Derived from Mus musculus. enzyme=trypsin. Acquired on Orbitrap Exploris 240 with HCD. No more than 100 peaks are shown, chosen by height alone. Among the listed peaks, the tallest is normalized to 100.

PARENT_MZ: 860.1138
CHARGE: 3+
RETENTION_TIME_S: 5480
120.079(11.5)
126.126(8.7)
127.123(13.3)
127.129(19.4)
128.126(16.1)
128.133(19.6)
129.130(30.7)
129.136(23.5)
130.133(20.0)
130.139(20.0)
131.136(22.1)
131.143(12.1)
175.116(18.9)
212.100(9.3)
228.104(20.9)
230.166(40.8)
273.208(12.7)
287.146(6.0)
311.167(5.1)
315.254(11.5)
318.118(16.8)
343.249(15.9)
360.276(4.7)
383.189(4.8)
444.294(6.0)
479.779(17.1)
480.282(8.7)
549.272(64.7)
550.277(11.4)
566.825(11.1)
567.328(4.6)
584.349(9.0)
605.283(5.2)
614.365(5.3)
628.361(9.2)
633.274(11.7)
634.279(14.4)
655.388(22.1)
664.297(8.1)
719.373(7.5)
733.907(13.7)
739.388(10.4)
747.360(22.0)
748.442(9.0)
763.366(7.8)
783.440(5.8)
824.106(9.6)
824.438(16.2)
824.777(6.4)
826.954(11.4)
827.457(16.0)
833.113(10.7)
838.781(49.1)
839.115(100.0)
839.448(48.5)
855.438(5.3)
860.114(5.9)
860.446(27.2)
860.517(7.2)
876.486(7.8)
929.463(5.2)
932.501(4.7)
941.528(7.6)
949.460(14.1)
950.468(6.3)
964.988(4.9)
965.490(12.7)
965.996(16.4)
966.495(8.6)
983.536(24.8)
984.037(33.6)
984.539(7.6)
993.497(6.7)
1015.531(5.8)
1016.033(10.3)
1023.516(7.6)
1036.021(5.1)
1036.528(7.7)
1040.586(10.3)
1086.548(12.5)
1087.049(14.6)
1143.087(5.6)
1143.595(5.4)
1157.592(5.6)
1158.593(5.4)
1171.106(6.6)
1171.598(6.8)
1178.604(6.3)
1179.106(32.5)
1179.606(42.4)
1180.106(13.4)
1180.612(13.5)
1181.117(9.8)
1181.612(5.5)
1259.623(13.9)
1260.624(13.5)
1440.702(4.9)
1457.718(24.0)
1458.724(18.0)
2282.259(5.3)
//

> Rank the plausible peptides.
{"(+229.16)-LTGM(+15.99)AFRVPTPNVSVVDLTC(+57.02)R": 0.99}

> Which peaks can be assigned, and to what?
imm(F) at 120.079; reporter ion at 126.126; reporter ion at 127.123; reporter ion at 127.129; reporter ion at 128.126; reporter ion at 128.133; reporter ion at 129.130; reporter ion at 129.136; reporter ion at 130.133; reporter ion at 130.139; reporter ion at 131.136; reporter ion at 131.143; y1 at 175.116; tag ion at 230.166; PNV internal at 311.167; a1 at 315.254; y2-NH3 at 318.118; b1 at 343.249; b2 at 444.294; y4 at 549.272; y4 iso1 at 550.277; b4-CH4SO at 584.349; b5-CH4SO at 655.388; y5 at 664.297; y6 at 763.366; precursor-CH4SO³⁺ at 838.781; precursor-CH4SO³⁺ iso1 at 839.115; precursor-CH4SO³⁺ iso2 at 839.448; precursor³⁺ at 860.114; y8 at 949.460; y8 iso1 at 950.468; y17²⁺ at 965.996; y17²⁺ iso1 at 966.495; b17²⁺ at 1015.531; b17²⁺ iso1 at 1016.033; y11 at 1259.623; y11 iso1 at 1260.624; y13-NH3 at 1440.702; y13 at 1457.718; y13 iso1 at 1458.724